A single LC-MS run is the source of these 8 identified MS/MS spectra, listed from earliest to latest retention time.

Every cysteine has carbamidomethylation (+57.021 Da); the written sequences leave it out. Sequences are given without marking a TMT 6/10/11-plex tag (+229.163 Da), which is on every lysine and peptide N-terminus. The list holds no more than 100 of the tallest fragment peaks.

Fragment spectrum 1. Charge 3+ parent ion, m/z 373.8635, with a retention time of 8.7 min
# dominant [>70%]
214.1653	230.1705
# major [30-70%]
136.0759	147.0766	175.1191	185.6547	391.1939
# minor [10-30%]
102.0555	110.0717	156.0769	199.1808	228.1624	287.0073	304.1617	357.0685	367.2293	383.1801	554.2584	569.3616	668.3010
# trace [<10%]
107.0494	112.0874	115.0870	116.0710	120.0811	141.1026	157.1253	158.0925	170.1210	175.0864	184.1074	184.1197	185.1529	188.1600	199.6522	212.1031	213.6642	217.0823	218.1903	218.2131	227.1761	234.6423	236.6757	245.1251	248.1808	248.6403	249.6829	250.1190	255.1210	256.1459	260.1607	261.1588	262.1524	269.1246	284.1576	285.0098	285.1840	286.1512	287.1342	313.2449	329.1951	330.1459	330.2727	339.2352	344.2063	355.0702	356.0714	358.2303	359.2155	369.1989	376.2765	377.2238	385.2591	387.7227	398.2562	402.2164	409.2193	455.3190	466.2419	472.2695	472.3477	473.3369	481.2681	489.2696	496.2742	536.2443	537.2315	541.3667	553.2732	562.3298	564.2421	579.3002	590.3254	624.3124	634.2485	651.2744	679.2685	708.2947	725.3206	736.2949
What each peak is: 175.1191 [y1+], 262.1524 [y2+], 409.2193 [y3+], 466.2419 [y4+], 553.2732 [y5+], 624.3124 [y6+], 367.2293 [b1+], 184.1197 [b1++], 496.2742 [b2+], 248.6403 [b2++], 284.1576 [b3++], 158.0925 [y1-NH3+], 245.1251 [y2-NH3+], 536.2443 [y5-NH3+], 339.2352 [a1+], 102.0555 [imm(E)], 110.0717 [imm(H)], 112.0874 [imm(R-NH3)], 120.0811 [imm(F)], 230.1705 [whole tag]
Rank 1: HEASGFSR
Chance of being right: 99%

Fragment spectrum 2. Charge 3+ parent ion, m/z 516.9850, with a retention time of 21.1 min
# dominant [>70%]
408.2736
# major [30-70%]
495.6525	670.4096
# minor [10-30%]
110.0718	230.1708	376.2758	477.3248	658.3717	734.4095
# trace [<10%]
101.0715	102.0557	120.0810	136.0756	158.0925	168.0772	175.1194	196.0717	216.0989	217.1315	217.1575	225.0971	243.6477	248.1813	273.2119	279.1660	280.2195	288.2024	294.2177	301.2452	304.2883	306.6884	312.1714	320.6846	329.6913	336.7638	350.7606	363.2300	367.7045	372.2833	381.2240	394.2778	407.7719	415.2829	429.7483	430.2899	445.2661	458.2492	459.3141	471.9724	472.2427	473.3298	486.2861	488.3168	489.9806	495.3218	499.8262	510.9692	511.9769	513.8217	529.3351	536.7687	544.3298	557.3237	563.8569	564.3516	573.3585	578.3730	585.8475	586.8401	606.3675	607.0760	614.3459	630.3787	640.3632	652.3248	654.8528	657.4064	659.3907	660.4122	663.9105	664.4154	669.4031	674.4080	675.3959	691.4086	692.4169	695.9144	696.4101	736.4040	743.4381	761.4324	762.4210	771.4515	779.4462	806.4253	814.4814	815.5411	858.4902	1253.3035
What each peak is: 376.2758 [y1+], 734.4095 [y4+], 367.7045 [y4++], 294.2177 [b1++], 350.7606 [b2++], 815.5411 [b3+], 408.2736 [b3++], 513.8217 [b5++], 459.3141 [y2-CH4SO+], 573.3585 [y3-CH4SO+], 670.4096 [y4-CH4SO+], 495.6525 [p-CH4SO+++], 230.1708 [whole tag]
Rank 1: KIDPNM(ox)K
Chance of being right: 90%
Likely co-fragmented peptide: GAQATLSNTTK (3+), giving 477.3248 [y2+], 486.2861 [b3+], 557.3237 [b4+], 578.3730 [y3+], 658.3717 [b5+], 692.4169 [y4+], 771.4515 [b6+], 779.4462 [y5+], 858.4902 [b7+]

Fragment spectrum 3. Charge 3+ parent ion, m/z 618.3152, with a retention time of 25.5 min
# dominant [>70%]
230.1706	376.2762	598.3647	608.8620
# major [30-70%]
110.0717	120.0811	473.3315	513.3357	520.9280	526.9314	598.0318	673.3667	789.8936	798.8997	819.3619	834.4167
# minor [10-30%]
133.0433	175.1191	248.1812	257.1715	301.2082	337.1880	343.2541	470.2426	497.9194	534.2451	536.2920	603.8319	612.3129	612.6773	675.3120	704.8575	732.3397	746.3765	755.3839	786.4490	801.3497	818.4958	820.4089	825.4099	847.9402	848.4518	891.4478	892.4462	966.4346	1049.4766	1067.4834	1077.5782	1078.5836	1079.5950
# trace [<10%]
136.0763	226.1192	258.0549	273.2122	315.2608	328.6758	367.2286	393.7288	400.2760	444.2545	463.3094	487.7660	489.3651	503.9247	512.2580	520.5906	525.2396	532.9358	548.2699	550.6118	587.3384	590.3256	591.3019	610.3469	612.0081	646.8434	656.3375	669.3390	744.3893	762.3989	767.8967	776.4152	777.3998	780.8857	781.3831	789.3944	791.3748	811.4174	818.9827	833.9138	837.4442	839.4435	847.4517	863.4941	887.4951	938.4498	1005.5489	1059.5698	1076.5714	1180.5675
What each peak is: 376.2762 [y1+], 513.3357 [y2+], 257.1715 [y2++], 673.3667 [y3+], 337.1880 [y3++], 786.4490 [y4+], 393.7288 [y4++], 887.4951 [y5+], 444.2545 [y5++], 675.3120 [b4+], 732.3397 [b5+], 819.3619 [b6+], 966.4346 [b7+], 1067.4834 [b8+], 1180.5675 [b9+], 656.3375 [y3-NH3+], 328.6758 [y3-NH3++], 801.3497 [b6-H2O+], 1049.4766 [b8-H2O+], 791.3748 [a6+], 612.3129 [p-H2O+++], 110.0717 [imm(H)], 120.0811 [imm(F)], 133.0433 [imm(C(cam))], 230.1706 [whole tag]
Rank 1: SNEDGSFTICHK
Chance of being right: 99%

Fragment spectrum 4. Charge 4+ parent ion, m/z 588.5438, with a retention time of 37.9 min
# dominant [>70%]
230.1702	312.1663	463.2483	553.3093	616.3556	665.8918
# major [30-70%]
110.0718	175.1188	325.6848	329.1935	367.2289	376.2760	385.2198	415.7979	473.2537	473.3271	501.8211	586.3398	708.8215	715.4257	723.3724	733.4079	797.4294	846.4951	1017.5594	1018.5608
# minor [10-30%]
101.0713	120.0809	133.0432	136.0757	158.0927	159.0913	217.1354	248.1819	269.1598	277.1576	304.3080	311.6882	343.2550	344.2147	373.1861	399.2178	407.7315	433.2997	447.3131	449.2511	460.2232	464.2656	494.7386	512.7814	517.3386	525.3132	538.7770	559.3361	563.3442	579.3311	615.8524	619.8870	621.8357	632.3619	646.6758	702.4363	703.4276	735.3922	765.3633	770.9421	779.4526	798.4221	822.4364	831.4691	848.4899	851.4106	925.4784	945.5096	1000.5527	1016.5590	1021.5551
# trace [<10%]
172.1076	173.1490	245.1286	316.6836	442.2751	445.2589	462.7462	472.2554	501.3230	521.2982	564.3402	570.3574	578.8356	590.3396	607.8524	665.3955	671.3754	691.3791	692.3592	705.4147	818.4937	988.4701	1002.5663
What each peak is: 376.2760 [y1+], 447.3131 [y2+], 691.3791 [y4+], 851.4106 [y5+], 988.4701 [y6+], 494.7386 [y6++], 708.8215 [y10++], 765.3633 [y11++], 464.2656 [b2+], 563.3442 [b3+], 723.3724 [b4+], 822.4364 [b5+], 101.0713 [imm(Q)], 110.0718 [imm(H)], 120.0809 [imm(F)], 133.0432 [imm(C(cam))], 230.1702 [whole tag]
Rank 1: FSVCVLGDQQHCDEAK
Chance of being right: 90%

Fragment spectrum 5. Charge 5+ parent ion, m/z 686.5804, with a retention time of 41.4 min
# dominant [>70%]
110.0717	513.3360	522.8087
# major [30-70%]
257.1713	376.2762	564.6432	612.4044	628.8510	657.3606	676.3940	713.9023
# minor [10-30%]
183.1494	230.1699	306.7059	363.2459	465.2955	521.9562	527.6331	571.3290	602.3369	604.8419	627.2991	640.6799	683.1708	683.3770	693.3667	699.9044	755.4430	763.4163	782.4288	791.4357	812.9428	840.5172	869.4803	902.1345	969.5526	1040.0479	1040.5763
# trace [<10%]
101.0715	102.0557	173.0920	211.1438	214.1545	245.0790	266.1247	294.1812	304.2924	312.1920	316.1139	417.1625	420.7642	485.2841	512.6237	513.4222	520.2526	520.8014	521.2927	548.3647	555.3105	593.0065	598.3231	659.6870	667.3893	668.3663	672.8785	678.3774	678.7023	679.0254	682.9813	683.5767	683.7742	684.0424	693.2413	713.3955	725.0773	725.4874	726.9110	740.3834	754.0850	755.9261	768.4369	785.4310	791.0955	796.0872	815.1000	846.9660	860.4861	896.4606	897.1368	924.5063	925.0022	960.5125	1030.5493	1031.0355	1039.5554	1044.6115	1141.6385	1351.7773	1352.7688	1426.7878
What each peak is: 376.2762 [y1+], 513.3360 [y2+], 257.1713 [y2++], 612.4044 [y3+], 306.7059 [y3++], 725.4874 [y4+], 363.2459 [y4++], 840.5172 [y5+], 420.7642 [y5++], 969.5526 [y6+], 485.2841 [y6++], 520.8014 [y7++], 1141.6385 [y8+], 1351.7773 [y10+], 676.3940 [y10++], 726.9110 [y11++], 812.9428 [y13++], 869.4803 [y14++], 668.3663 [y16+++], 465.2955 [b4++], 1044.6115 [b5+], 522.8087 [b5++], 628.8510 [b7++], 657.3606 [b8++], 1426.7878 [b9+], 713.9023 [b9++], 782.4288 [b10++], 521.9562 [b10+++], 564.6432 [b11+++], 602.3369 [b12+++], 960.5125 [b13++], 640.6799 [b13+++], 659.6870 [b14+++], 1039.5554 [b15++], 693.3667 [b15+++], 763.4163 [b17+++], 902.1345 [b21+++], 667.3893 [y10-H2O++], 860.4861 [y14-H2O++], 924.5063 [y15-H2O++], 925.0022 [y15-NH3++], 1030.5493 [b15-H2O++], 1031.0355 [b15-NH3++], 682.9813 [p-H2O^5], 683.1708 [p-NH3^5], 173.0920 [int(TA)], 183.1494 [int(PL-CO)], 211.1438 [int(PL)], 245.0790 [int(ED)], 266.1247 [int(HQ)], 294.1812 [int(TPL-H2O)], 312.1920 [int(TPL)], 316.1139 [int(AED)], 417.1625 [int(TAED)], 520.2526 [int(PDGLH)], 627.2991 [int(PLTAED)], 101.0715 [imm(Q)], 102.0557 [imm(E)], 110.0717 [imm(H)], 230.1699 [whole tag], 683.3770 [p-NH3^5 isotope], 683.5767 [p-NH3^5 2nd isotope], 683.7742 [p-NH3^5 3rd isotope], 1040.0479 [b15++ isotope]
Rank 1: KVQDDPDGLHQLDGTPLTAEDIVHK
Chance of being right: 99%

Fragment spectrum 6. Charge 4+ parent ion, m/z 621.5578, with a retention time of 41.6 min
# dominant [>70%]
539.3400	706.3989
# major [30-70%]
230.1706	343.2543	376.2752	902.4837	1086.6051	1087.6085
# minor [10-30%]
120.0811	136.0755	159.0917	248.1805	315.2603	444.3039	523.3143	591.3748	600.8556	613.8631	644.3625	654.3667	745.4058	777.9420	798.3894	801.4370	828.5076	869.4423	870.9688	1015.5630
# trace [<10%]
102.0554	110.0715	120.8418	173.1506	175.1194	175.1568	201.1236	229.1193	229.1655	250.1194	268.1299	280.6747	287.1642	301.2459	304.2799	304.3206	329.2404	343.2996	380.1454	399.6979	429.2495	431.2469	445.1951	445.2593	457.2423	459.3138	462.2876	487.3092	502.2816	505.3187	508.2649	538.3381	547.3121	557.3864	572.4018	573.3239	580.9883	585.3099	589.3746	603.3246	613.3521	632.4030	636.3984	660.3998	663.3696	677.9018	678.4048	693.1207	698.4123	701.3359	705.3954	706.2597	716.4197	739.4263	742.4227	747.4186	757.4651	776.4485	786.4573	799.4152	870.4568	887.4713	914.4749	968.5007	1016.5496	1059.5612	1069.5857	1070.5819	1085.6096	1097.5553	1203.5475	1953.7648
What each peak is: 175.1194 [y1+], 701.3359 [y5+], 798.3894 [y6+], 399.6979 [y6++], 869.4423 [y7+], 968.5007 [y8+], 1097.5553 [y9+], 431.2469 [b2+], 502.2816 [b3+], 603.3246 [b4+], 716.4197 [b5+], 585.3099 [b4-H2O+], 698.4123 [b5-H2O+], 102.0554 [imm(E)], 110.0715 [imm(H)], 120.0811 [imm(F)], 136.0755 [imm(Y)], 230.1706 [whole tag]
Rank 1: NSATLFSASDYEVAPPEYHR
Chance of being right: 90%

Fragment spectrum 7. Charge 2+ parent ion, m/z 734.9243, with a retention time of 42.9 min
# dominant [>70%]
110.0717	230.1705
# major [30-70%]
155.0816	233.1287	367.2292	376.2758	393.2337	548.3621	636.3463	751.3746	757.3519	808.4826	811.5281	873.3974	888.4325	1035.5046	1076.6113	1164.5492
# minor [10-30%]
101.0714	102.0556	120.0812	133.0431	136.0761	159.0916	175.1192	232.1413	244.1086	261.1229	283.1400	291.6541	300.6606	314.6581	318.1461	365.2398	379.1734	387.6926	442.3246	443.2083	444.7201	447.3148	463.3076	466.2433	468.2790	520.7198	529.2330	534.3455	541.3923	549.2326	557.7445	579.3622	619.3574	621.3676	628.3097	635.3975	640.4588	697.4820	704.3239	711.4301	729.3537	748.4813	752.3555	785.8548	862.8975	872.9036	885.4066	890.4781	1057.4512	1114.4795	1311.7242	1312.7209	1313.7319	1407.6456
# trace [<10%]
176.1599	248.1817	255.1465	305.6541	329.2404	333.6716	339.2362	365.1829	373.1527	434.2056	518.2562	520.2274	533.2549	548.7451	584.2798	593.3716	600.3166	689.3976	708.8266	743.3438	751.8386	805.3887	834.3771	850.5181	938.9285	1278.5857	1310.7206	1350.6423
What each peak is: 175.1192 [y1+], 579.3622 [y5+], 850.5181 [y8+], 1076.6113 [y10+], 393.2337 [b1+], 890.4781 [b6+], 255.1465 [y2-NH3+], 365.2398 [a1+], 102.0556 [imm(E)], 136.0761 [imm(Y)], 230.1705 [whole tag]
Rank 1: YPEASLPPLPR
Chance of being right: 90%

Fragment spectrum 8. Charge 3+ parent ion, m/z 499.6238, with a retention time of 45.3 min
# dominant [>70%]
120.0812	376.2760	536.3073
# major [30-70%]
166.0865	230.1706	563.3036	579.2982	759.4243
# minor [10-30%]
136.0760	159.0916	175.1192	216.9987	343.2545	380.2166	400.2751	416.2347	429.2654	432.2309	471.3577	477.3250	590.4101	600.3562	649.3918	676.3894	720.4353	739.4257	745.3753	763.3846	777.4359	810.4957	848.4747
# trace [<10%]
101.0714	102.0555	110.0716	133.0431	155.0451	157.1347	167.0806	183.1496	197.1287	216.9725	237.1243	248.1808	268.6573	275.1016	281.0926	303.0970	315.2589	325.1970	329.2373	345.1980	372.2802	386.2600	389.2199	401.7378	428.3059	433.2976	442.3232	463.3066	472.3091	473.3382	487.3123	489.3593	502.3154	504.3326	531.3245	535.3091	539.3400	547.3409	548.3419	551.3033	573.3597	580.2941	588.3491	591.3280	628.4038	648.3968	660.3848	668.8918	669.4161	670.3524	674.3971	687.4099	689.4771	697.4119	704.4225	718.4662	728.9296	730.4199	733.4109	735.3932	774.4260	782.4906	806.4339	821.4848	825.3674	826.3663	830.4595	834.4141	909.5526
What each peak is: 376.2760 [y1+], 536.3073 [y2+], 268.6573 [y2++], 649.3918 [y3+], 325.1970 [y3++], 720.4353 [y4+], 821.4848 [y5+], 345.1980 [b1+], 416.2347 [b2+], 563.3036 [b3+], 676.3894 [b4+], 777.4359 [b5+], 848.4747 [b6+], 759.4243 [b5-H2O+], 830.4595 [b6-H2O+], 535.3091 [a3+], 648.3968 [a4+], 120.0812 [imm(F)], 133.0431 [imm(C(cam))], 230.1706 [whole tag]
Rank 1: DAFITAICK
Chance of being right: 99%

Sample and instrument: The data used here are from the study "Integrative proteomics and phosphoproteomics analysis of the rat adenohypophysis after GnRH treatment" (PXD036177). The sample material stems from Rattus norvegicus. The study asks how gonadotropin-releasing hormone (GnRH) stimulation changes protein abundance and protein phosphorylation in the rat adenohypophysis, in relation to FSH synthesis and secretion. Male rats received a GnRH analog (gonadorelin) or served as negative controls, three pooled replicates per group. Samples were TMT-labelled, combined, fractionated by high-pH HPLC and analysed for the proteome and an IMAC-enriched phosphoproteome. Adenohypophysis lysed in 8 M urea, reduced, alkylated, trypsin digested, TMT labelled, high-pH reverse-phase fractionated, IMAC phosphopeptide enrichment; EASY-nLC 1200 nanoLC coupled to Q Exactive HF-X, DDA, MaxQuant. Recorded for this sample: material: adenohypophysis; multiplexed conditions: negative control and GnRH (gonadorelin) treated. Enzyme used for proteolysis: trypsin. The method of fragmentation was HCD.